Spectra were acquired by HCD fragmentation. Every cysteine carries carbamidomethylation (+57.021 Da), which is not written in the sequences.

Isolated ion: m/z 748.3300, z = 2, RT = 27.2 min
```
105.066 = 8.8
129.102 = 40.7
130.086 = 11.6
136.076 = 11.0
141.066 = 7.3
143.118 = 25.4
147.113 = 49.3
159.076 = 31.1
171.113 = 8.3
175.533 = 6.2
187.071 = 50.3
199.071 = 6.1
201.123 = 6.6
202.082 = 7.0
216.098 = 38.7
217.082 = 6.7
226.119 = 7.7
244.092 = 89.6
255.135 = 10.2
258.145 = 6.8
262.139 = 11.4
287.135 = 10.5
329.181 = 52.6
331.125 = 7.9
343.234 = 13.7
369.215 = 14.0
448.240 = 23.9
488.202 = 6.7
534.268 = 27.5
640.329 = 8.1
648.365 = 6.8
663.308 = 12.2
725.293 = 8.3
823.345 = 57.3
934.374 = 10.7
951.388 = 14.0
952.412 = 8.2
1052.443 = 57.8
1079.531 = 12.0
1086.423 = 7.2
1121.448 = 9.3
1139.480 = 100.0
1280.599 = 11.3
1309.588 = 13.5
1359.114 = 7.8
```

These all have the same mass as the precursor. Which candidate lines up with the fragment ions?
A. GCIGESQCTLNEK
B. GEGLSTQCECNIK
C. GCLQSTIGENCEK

B (GEGLSTQCECNIK).

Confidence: firm
Assignments:
- y1-H2O, 129.102
- y1-NH3, 130.086
- int GL-CO, 143.118
- y1, 147.113
- a2, 159.076
- int GL, 171.113
- b2, 187.071
- int LS, 201.123
- a3, 216.098
- b3, 244.092
- int GLS, 258.145
- y4, 534.268
- y5, 663.308
- y6, 823.345
- y7-NH3, 934.374
- y7, 951.388
- y8, 1052.443
- y9, 1139.480
- y11, 1309.588